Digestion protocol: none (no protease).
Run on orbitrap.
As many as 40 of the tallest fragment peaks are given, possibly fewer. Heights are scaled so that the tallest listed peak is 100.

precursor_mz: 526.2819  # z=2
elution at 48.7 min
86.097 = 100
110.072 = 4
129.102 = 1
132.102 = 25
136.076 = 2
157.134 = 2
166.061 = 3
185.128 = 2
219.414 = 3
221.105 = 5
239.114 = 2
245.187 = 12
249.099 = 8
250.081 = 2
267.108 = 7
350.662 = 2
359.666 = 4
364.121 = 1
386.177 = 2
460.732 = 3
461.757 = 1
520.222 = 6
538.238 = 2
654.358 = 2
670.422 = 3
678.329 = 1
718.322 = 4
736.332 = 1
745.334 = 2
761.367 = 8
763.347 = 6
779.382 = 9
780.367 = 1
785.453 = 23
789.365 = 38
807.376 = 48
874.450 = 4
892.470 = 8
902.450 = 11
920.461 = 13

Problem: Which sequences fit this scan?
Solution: EHDRPTALI
ID confidence: confident

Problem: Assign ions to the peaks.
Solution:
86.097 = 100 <Imm-L/I>
110.072 = 4 <Imm-H>
129.102 = 1 <n/a>
132.102 = 25 <y1>
136.076 = 2 <n/a>
157.134 = 2 <int AL-CO>
166.061 = 3 <n/a>
185.128 = 2 <int AL>
219.414 = 3 <n/a>
221.105 = 5 <n/a>
239.114 = 2 <a2>
245.187 = 12 <y2>
249.099 = 8 <b2-H2O>
250.081 = 2 <n/a>
267.108 = 7 <b2>
350.662 = 2 <n/a>
359.666 = 4 <b6-H2O²⁺>
364.121 = 1 <b3-H2O>
386.177 = 2 <n/a>
460.732 = 3 <b8²⁺>
461.757 = 1 <y8²⁺>
520.222 = 6 <b4-H2O>
538.238 = 2 <b4>
654.358 = 2 <n/a>
670.422 = 3 <y6>
678.329 = 1 <n/a>
718.322 = 4 <b6-H2O>
736.332 = 1 <b6>
745.334 = 2 <n/a>
761.367 = 8 <n/a>
763.347 = 6 <n/a>
779.382 = 9 <a7>
780.367 = 1 <n/a>
785.453 = 23 <y7>
789.365 = 38 <b7-H2O>
807.376 = 48 <b7>
874.450 = 4 <n/a>
892.470 = 8 <a8>
902.450 = 11 <b8-H2O>
920.461 = 13 <b8>

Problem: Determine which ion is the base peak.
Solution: At m/z 86.097 the ion is Imm-L/I, which denotes the immonium ion of leucine or isoleucine.

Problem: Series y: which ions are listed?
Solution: y1, y2, y6, y7 and y8.

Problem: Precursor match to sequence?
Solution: Theoretical m/z 526.2802; mass error +3.3 ppm.